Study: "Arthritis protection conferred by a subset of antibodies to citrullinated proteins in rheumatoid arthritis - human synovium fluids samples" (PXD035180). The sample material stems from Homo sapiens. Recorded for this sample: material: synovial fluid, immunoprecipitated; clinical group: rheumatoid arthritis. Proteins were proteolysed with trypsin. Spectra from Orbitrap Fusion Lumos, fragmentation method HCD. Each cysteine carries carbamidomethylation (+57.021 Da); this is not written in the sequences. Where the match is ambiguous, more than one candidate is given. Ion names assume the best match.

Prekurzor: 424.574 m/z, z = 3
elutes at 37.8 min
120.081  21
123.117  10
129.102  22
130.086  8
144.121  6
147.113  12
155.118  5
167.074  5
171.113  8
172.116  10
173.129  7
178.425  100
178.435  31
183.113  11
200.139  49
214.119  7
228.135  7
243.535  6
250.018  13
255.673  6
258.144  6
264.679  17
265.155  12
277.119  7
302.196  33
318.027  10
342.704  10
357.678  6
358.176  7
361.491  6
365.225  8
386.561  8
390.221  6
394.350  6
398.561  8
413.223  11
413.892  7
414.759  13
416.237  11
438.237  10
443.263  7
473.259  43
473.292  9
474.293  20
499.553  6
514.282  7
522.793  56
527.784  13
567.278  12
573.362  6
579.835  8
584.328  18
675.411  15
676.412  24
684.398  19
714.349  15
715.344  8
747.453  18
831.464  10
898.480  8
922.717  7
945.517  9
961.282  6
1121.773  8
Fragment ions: imm(F) 120.081 | y1-H2O 129.102 | y1-NH3 130.086 | y1 147.113 | a2 200.139 | b2 228.135 | y5++ 342.704 | y9+++ 386.561 | y6++ 416.237 | y7++ 473.259 | y8-NH3++ 514.282 | y8++ 522.793 | y5 684.398 | y6 831.464 | y7 945.517
Sequence: NLVNFHRMIK
Estimated probability: 0.99
Theoretical neutral mass: 1270.6968 Da | Explained intensity: 33% | Bond coverage: 6 of 9 | Protein: Phospholipase A2, membrane associated (PLA2G2A, P14555) | Observed mass: 1270.700 Da | Cleavage: one end was not made by the enzyme | Order not shown by the fragments: H6-I9